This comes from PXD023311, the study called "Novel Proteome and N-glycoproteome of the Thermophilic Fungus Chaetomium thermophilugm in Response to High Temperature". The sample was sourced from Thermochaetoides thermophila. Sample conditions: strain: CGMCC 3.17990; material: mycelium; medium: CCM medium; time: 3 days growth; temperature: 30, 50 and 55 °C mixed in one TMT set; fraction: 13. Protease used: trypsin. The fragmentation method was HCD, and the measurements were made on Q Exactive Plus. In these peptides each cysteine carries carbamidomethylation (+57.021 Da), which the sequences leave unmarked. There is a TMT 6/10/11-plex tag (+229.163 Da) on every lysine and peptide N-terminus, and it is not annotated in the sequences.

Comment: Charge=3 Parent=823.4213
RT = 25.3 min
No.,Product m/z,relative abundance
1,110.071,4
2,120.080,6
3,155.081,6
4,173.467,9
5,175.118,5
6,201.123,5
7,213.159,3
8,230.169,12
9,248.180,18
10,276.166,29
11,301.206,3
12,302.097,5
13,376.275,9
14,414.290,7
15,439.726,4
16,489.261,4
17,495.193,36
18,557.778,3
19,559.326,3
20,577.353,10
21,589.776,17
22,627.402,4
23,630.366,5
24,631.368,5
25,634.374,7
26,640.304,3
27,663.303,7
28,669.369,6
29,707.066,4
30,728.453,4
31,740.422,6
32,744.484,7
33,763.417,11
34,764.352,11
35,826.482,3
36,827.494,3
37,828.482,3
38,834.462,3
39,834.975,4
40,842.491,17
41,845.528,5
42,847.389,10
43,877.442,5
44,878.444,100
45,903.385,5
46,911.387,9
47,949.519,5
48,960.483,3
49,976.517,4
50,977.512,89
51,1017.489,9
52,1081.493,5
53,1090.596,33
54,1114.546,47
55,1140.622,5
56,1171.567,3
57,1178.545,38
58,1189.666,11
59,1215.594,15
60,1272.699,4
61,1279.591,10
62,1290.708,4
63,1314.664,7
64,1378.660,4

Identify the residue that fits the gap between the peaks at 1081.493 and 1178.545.
Between the peaks lies a gap of 97.052, matching proline (P), for which the residue mass is 97.053.

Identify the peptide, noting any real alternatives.
ALYGEDVIVTPGIM[Oxidation]TGNTDTR
Assignment confidence: 99%

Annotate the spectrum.
155.081 int PG, 175.118 y1, 201.123 int VT, 213.159 int VI, 230.169 cleaved tag, 276.166 y2, 301.206 b1, 302.097 int GED, 414.290 b2, 557.778 y11-CH4SO++, 577.353 b3, 589.776 y11++, 634.374 b4, 640.304 y12++, 663.303 y6, 763.417 b5, 764.352 y7, 847.389 y8-CH4SO, 878.444 b6, 911.387 y8, 949.519 a7, 977.512 b7, 1017.489 y10-CH4SO, 1081.493 y10, 1090.596 b8, 1114.546 y11-CH4SO, 1178.545 y11, 1189.666 b9, 1215.594 y12-CH4SO, 1272.699 b10-H2O, 1279.591 y12, 1290.708 b10, 1314.664 y13-CH4SO, 1378.660 y13

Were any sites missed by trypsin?
None present.